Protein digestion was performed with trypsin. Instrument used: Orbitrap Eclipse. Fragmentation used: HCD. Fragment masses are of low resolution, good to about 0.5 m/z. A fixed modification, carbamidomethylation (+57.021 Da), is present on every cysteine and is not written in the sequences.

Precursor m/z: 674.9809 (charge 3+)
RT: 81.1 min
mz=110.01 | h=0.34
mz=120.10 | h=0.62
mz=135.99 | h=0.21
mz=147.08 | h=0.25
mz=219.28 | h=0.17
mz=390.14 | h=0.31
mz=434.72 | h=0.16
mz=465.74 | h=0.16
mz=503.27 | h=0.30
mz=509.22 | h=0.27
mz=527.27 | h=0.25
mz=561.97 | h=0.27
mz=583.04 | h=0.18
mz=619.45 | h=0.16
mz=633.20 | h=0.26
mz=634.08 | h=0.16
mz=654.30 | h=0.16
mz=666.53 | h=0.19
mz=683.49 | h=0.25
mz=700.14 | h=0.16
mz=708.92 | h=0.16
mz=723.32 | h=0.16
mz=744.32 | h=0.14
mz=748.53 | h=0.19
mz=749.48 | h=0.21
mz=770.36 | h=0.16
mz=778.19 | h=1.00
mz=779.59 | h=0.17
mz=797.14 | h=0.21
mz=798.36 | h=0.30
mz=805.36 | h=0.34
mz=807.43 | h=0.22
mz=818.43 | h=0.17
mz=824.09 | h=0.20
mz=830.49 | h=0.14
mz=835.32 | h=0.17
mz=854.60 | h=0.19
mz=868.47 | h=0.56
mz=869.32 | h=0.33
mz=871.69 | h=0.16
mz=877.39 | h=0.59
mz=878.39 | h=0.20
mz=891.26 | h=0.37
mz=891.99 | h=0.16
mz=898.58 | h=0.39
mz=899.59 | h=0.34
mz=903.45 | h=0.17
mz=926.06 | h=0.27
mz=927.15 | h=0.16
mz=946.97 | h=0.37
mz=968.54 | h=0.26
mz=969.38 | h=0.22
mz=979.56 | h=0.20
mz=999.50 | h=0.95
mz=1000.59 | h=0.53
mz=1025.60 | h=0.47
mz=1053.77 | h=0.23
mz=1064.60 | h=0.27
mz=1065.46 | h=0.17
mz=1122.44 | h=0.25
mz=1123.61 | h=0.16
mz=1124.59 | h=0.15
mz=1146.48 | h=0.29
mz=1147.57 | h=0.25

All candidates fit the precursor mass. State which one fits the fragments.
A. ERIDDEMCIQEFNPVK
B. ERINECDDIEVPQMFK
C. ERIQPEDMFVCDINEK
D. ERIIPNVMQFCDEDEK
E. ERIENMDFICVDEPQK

C, i.e. ERIQPEDMFVCDINEK. Matched b and y ions by option: 4 for A, 5 for B, 13 for C, 4 for D and 5 for E.

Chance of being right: 99%
Explained peaks: 147.08 = y1; 390.14 = y3; 503.27 = y4; 778.19 = y6; 877.39 = y7; 700.14 = y11^2+; 527.27 = b4; 868.47 = b7; 434.72 = b7^2+; 999.50 = b8; 1146.48 = b9; 509.22 = b4-H2O; 120.10 = imm(F); 869.32 = b7 iso1; 878.39 = y7 iso1; 1000.59 = b8 iso1; 1147.57 = b9 iso1